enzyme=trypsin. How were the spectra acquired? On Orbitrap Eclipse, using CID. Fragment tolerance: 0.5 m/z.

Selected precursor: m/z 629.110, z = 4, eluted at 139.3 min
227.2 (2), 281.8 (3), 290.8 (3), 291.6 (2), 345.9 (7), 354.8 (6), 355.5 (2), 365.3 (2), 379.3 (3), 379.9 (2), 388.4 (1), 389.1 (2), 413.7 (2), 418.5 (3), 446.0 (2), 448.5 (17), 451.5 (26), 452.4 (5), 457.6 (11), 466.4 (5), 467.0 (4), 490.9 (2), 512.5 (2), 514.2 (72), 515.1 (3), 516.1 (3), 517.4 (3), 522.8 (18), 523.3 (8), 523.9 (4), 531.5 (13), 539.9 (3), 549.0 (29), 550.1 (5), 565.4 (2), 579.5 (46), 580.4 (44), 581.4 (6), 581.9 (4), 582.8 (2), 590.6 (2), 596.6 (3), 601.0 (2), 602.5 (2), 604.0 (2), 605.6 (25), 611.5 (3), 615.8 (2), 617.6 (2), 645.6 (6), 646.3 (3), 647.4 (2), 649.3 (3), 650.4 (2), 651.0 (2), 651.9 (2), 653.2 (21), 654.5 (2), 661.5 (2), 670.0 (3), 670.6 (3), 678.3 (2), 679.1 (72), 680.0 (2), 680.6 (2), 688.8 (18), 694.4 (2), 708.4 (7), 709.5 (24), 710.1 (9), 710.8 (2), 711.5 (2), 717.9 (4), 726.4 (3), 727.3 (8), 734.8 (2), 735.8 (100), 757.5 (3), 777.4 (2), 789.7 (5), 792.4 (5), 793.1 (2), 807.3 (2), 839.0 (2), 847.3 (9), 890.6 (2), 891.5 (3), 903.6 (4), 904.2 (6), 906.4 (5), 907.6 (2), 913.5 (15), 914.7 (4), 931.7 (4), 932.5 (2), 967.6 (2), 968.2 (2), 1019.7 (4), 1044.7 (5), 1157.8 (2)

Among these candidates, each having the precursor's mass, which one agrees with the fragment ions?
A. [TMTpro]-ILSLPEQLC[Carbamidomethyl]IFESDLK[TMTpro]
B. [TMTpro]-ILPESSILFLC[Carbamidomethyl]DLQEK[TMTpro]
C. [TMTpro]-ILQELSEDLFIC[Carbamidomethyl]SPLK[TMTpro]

B, i.e. [TMTpro]-ILPESSILFLC[Carbamidomethyl]DLQEK[TMTpro].

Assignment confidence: 0.99
Fragment annotation: b1 (418.5), y1 (451.5), y1 isotope (452.4), b7²⁺ (522.8), b2 (531.5), y6²⁺ (549.0), b8²⁺ (579.5), y7²⁺ (605.6), b9²⁺ (653.2), y8²⁺ (679.1), y3 (708.4), b10²⁺ (709.5), y9²⁺ (735.8), b4 (757.5), b12²⁺ (847.3), b6-H2O (913.5), b6-H2O isotope (914.7), b6 (931.7), b6 isotope (932.5), b7 (1044.7), b8 (1157.8)